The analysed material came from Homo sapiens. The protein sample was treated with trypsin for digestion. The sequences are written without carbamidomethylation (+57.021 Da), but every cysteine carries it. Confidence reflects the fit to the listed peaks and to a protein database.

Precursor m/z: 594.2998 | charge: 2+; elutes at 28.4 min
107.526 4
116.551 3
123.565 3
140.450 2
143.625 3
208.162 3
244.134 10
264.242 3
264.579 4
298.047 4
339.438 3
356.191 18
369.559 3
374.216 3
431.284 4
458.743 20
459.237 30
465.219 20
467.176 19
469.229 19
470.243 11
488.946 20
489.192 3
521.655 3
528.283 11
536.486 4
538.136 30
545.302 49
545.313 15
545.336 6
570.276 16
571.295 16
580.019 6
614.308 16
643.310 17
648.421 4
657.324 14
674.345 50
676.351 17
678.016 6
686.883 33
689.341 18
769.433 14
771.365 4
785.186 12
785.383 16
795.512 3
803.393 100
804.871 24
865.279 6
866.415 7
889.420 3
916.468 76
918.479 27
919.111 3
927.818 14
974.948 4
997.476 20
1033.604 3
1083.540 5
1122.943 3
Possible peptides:
* DGVLEEQIER	99%
Modifications: none | Calculated monoisotopic mass: 1186.5830 Da | Mass error: +1.7 ppm | Bond coverage: 5 of 9 | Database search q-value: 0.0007 | Protein's organism: Homo sapiens | Observed mass: 1186.585 Da
Fragment annotation: 803.393 is y_6, 916.468 is y_7, 674.345 is y_5, 545.302 is y_4, 458.743 is y_7^2, 785.383 is y_6-H2O, 657.324 is y_5-NH3, 528.283 is y_4-NH3, 244.134 is a_3, 866.415 is b_8-H2O, 771.365 is b_7